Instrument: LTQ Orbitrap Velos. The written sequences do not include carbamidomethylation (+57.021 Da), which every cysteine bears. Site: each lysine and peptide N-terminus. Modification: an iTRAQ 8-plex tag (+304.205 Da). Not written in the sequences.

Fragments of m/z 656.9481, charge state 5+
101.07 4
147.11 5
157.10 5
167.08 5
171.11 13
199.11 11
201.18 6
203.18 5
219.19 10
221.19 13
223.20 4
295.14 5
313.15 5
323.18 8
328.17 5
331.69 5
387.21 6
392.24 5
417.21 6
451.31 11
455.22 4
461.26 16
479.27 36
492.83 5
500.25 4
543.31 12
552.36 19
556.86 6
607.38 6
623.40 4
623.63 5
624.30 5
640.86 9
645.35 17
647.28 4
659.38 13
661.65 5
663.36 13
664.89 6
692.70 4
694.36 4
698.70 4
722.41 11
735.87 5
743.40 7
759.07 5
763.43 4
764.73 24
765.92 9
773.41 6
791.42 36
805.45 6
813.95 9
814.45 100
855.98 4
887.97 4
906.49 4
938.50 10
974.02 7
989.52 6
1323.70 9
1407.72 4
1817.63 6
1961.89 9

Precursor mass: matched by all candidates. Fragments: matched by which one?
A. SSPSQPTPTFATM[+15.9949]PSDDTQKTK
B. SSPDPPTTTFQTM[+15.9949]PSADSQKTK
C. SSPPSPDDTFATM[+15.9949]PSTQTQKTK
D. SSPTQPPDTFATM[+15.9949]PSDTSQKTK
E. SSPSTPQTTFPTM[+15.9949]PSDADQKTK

SSPSQPTPTFATM[+15.9949]PSDDTQKTK, listed as A. Matched b and y ions per candidate: 20 for A, 6 for B, 7 for C, 7 for D and 9 for E.

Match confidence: confident, 98%
Assignments:
451.31 y1 +K
552.36 y2 +T
492.83 y3++ +K
556.86 y4++ +Q
607.38 y5++ +T
664.89 y6++ +D
722.41 y7++ +D
765.92 y8++ +S
814.45 y9++ +P
543.31 y9+++
887.97 y10++ +M[+15.9949]
938.50 y11++ +T
974.02 y12++ +A
698.70 y13+++ +F
764.73 y15+++ +PT
392.24 b1 +S
479.27 b2 +S
663.36 b4 +PS
791.42 b5 +Q
989.52 b7 +PT
805.45 y9-H2O++
855.98 y10-CH4SO++
906.49 y11-CH4SO++
461.26 b2-H2O
645.35 b4-H2O
773.41 b5-H2O
763.43 a5
171.11 internal PT-CO
199.11 internal PT
295.14 internal PSQ-H2O
313.15 internal PSQ
417.21 internal PTFA
101.07 imm. Q